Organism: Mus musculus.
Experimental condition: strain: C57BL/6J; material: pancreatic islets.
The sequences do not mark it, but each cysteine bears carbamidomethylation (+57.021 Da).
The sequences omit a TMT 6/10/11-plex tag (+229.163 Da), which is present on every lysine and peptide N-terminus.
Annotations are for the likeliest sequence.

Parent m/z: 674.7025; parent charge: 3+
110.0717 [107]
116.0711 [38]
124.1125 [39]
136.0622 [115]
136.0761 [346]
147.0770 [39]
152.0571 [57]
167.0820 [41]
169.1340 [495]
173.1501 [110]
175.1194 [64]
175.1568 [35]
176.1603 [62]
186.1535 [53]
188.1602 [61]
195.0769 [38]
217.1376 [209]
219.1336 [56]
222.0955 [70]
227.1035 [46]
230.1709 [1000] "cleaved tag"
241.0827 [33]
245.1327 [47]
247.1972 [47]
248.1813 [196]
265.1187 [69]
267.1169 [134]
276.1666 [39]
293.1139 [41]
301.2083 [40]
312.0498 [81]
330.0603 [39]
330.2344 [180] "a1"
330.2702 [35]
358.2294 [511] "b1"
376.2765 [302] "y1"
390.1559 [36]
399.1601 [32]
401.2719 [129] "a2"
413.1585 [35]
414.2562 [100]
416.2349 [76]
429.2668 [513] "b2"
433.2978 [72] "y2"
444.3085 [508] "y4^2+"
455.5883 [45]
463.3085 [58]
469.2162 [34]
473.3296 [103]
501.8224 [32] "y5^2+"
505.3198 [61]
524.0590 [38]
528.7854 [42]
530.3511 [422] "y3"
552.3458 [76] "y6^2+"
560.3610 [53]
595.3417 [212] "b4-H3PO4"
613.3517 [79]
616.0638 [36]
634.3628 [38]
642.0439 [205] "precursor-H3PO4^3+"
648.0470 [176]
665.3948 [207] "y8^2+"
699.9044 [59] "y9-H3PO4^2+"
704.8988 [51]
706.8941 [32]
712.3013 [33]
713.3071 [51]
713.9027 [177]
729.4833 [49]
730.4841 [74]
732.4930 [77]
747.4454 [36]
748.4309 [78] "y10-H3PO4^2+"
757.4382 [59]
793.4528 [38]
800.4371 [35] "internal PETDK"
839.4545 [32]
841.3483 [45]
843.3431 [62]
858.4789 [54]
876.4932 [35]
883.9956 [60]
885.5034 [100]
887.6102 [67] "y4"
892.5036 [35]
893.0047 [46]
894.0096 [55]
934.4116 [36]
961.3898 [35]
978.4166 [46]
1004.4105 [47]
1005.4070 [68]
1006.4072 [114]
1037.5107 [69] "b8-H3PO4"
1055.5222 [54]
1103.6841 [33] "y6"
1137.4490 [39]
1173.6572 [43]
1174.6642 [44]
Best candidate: QAPS[Phospho]PETDKPGK
Estimated probability: 99%
Alternative assignments: -
Modified residues: phosphorylation on S4
Formula: C77[13C]12H148N18[15N]3O29P
Monoisotopic mass: 2021.0803 Da
Precursor error: +2.6 ppm
Explained intensity: 45%
From protein: RAB6-interacting golgin (Gorab, Q8BRM2)
Residues: 332-343
Order taken from the database: P3-S4, P5-E6